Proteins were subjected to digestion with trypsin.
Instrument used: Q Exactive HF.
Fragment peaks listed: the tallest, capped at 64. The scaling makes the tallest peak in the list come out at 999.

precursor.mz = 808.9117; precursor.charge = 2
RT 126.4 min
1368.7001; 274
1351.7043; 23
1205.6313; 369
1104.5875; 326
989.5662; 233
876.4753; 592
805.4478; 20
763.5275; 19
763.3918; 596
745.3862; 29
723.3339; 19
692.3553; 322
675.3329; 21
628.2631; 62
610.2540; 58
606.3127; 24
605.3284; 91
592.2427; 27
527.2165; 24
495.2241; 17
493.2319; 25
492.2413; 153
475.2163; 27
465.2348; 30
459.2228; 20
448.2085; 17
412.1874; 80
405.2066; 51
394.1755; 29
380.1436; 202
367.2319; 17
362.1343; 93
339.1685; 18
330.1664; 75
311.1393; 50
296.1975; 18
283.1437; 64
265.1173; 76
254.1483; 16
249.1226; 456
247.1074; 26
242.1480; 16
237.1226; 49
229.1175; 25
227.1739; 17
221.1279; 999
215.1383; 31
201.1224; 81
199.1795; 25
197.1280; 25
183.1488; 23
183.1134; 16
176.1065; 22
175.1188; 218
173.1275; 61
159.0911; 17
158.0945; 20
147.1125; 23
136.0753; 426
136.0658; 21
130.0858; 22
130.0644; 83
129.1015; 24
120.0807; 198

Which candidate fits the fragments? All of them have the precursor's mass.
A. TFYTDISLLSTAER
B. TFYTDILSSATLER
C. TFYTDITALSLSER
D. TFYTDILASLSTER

D.

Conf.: very strong
Interpreted peaks: 120.0807 -> immonium F; 136.0753 -> immonium Y; 158.0945 -> y(1)-17; 173.1275 -> SL-28 internal; 175.1188 -> y(1); 183.1134 -> SL-18 internal; 199.1795 -> IL-28 internal; 201.1224 -> SL internal; 221.1279 -> a(2); 227.1739 -> IL internal; 229.1175 -> DI internal; 237.1226 -> YT-28 internal; 247.1074 -> YT-18 internal; 249.1226 -> b(2); 265.1173 -> YT internal; 283.1437 -> FY-28 internal; 311.1393 -> FY internal; 330.1664 -> TDI internal; 362.1343 -> YTD-18 internal; 380.1436 -> YTD internal; 394.1755 -> b(3)-18; 405.2066 -> y(3); 412.1874 -> b(3); 475.2163 -> y(4)-17; 492.2413 -> y(4); 493.2319 -> YTDI internal; 495.2241 -> b(4)-18; 527.2165 -> FYTD internal; 605.3284 -> y(5); 610.2540 -> b(5)-18; 628.2631 -> b(5); 675.3329 -> y(6)-17; 692.3553 -> y(6); 723.3339 -> b(6)-18; 745.3862 -> y(7)-18; 763.3918 -> y(7); 876.4753 -> y(8); 989.5662 -> y(9); 1104.5875 -> y(10); 1205.6313 -> y(11); 1368.7001 -> y(12)